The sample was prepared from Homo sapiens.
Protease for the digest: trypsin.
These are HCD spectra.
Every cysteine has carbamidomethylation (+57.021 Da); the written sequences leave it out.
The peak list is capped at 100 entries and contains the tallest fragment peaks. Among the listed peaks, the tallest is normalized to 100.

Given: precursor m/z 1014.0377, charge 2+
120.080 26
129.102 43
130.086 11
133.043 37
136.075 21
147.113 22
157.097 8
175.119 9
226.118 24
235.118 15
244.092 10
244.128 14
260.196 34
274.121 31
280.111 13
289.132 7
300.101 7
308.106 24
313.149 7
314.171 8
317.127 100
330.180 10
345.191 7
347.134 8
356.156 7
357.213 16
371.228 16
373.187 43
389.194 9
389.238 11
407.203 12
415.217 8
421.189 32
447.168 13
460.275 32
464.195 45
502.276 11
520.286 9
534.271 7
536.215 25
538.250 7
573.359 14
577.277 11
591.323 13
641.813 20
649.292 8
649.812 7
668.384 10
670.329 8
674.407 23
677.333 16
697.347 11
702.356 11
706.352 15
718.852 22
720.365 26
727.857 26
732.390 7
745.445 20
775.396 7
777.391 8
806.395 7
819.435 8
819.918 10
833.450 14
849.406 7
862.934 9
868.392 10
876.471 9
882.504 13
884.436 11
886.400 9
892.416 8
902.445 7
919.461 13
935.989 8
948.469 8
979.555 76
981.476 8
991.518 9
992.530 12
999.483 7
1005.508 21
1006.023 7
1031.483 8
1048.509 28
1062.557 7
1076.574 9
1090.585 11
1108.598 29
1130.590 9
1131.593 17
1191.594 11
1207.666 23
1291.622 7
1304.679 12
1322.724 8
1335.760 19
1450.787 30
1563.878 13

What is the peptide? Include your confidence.
[Carbamyl]-LCFLDKVEPHATIAEIK 99%

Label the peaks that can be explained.
imm F (120.080) | a1+ (129.102) | y1-NH3+ (130.086) | imm C(cam) (133.043) | y1+ (147.113) | b1+ (157.097) | int PH (235.118) | int DK (244.128) | y2+ (260.196) | int CF-CO (280.111) | a2+ (289.132) | int CF (308.106) | int IAE (314.171) | b2+ (317.127) | int LDK (357.213) | y3-H2O+ (371.228) | y3+ (389.238) | int PHAT (407.203) | int TIAE (415.217) | int CFL (421.189) | y4+ (460.275) | b3+ (464.195) | int PHATI (520.286) | int CFLD (536.215) | y5+ (573.359) | b4+ (577.277) | int PHATIA (591.323) | b10++ (641.813) | y12++ (668.384) | y6+ (674.407) | b11++ (677.333) | b12-H2O++ (718.852) | b12++ (727.857) | y7+ (745.445) | b13-H2O++ (775.396) | b14++ (819.918) | y8+ (882.504) | b15++ (884.436) | b7-NH3+ (902.445) | b7+ (919.461) | y16++ (935.989) | y9+ (979.555) | b8-NH3+ (1031.483) | b8+ (1048.509) | y10-H2O+ (1090.585) | y10+ (1108.598) | y11+ (1207.666) | y12+ (1335.760) | y13+ (1450.787) | y14+ (1563.878)

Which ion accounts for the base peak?
m/z 317.127 = b2+; the first 2 residues (LC), charge 1+.

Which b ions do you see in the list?
b1, b2, b3, b4, b7, b8, b10, b11, b12, b14 and b15.